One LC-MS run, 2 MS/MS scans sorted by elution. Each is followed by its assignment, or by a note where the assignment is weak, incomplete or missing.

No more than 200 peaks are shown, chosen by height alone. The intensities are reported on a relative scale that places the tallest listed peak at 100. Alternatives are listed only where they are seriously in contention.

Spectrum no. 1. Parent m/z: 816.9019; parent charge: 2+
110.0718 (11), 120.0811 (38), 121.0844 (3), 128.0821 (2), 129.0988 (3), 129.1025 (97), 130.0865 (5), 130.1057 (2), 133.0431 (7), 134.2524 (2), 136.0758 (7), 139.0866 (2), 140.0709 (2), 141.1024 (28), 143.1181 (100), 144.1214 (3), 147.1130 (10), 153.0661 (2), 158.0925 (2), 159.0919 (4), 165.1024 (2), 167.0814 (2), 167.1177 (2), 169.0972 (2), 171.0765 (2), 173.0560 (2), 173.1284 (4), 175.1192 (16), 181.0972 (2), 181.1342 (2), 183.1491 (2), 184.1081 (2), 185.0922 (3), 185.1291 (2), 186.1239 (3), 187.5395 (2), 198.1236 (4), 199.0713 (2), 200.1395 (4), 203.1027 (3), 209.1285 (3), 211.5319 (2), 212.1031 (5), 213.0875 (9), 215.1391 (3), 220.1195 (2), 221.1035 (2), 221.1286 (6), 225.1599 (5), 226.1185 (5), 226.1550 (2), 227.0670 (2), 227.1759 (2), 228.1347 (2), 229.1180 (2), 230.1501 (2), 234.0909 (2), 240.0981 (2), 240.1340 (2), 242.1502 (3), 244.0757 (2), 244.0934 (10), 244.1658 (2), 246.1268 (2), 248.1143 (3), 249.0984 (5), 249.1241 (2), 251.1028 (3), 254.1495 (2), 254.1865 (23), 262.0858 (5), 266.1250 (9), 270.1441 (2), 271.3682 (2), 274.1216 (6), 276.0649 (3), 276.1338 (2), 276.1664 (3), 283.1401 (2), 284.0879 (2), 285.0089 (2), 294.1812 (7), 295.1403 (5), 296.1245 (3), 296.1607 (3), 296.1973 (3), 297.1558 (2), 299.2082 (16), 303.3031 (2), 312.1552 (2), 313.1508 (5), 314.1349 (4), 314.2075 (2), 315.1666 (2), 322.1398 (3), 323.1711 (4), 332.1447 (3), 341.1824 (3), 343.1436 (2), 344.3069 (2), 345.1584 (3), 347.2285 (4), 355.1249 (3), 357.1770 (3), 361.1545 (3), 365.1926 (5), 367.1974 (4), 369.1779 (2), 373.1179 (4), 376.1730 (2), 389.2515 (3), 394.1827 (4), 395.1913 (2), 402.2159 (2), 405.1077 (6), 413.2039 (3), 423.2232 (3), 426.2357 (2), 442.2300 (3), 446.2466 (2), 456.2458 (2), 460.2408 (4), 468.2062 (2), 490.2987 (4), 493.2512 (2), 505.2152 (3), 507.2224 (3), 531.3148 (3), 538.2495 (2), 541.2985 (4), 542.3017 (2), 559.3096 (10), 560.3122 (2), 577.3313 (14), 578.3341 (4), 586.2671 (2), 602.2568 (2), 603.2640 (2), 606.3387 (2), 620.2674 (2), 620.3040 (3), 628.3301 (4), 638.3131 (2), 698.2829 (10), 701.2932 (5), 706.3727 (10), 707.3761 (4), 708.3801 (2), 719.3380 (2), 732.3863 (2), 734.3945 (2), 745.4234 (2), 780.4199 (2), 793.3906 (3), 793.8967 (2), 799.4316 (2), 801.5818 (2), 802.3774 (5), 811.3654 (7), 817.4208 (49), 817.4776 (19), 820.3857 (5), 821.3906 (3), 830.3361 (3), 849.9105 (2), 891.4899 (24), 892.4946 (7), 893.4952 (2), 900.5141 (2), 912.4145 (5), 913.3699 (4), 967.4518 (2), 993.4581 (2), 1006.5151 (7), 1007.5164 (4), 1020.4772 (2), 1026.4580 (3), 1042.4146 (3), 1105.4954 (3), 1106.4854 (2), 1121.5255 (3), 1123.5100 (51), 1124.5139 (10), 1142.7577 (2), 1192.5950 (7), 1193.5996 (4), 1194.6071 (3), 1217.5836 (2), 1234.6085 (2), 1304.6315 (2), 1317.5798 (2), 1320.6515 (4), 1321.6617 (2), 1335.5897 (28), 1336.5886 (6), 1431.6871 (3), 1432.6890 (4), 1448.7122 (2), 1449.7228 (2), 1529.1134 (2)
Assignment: no reliable match

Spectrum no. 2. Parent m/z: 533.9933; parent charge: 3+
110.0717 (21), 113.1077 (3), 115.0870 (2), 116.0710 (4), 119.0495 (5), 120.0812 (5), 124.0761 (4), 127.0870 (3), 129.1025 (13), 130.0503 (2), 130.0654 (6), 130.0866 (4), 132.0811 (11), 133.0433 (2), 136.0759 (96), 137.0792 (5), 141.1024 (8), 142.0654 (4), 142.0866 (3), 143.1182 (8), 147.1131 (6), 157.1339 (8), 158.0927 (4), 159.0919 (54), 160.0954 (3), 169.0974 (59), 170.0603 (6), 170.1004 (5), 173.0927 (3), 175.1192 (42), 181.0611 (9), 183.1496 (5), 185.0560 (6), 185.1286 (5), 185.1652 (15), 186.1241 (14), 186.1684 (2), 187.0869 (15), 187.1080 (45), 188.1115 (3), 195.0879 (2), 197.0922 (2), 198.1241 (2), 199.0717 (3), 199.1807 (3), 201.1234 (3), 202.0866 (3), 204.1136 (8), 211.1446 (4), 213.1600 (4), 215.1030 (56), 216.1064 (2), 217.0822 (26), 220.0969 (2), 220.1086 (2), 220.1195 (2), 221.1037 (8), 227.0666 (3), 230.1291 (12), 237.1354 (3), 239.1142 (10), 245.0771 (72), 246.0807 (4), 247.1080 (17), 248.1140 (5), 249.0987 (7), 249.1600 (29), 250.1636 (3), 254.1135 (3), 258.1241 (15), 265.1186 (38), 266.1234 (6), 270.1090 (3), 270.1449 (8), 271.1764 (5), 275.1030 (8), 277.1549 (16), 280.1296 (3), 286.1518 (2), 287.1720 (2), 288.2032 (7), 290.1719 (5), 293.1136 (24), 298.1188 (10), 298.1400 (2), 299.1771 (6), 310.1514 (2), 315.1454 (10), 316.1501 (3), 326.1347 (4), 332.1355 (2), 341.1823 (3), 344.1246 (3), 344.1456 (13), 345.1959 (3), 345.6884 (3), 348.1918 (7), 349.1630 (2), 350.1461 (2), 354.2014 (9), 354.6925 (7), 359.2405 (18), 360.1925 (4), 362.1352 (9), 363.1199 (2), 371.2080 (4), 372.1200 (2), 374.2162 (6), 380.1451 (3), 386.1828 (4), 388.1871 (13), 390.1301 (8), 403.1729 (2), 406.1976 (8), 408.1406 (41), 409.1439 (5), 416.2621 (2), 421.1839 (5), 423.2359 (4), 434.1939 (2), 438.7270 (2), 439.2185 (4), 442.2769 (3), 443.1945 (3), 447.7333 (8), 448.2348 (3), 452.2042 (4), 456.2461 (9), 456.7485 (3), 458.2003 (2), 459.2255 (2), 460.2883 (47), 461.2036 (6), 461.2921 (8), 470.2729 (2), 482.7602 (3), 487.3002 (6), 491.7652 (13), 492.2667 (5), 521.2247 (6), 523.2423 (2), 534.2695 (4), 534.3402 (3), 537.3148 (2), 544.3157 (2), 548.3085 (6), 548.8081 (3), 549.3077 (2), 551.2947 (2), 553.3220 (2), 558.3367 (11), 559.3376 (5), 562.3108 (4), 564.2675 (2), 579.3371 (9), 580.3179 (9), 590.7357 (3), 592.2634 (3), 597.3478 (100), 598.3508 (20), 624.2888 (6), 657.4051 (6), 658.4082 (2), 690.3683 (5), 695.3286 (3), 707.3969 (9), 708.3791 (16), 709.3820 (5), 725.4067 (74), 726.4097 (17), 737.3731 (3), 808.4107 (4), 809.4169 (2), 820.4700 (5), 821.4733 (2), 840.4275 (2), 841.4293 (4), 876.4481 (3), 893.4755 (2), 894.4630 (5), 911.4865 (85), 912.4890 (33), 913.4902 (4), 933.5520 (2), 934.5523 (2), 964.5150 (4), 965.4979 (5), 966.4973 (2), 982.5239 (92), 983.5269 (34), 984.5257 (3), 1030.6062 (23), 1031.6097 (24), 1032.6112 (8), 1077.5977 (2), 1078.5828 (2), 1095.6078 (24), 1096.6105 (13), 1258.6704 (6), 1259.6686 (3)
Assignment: unassigned

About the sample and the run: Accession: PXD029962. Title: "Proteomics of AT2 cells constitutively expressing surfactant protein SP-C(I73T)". Sample organism: Mus musculus. Proteomic comparison of isolated lung alveolar type 2 cells from postnatal day 21 mice. Mice carry the surfactant protein C I73T knock-in mutation, with or without AT2-specific Emc3 deletion, and are compared with controls. The aim is to see how Emc3 loss changes the proteome altered by the mutation. Sample details: strain: C57BL/6J; material: isolated lung alveolar type 2 cells; genotype: wild type (WT/CreERT). Proteins were digested with trypsin. The instrument was Q Exactive HF, and the fragmentation method was HCD.